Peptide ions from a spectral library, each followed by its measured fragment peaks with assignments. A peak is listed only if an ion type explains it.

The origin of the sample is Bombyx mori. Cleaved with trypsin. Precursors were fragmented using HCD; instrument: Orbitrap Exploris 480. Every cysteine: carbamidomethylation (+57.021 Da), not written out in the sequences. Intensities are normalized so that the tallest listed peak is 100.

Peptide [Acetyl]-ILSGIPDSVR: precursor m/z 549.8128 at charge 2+
830.439 [100] = y8
128.107 [80] = a1
573.300 [52] = y5
241.192 [42] = a2
175.119 [21] = y1
361.220 [19] = y3
743.407 [18] = y7
943.524 [15] = y9
269.187 [15] = b2
395.230 [11] = b4-H2O
556.273 [8] = y5-NH3
413.242 [5] = b4
251.177 [5] = b2-H2O
686.387 [4] = y6
201.124 [4] = internal LS
158.093 [3] = y1-NH3
356.221 [3] = b3
338.208 [3] = b3-H2O
287.153 [3] = y5++
173.129 [2] = internal LS-CO
812.433 [2] = y8-H2O
How sure: 85%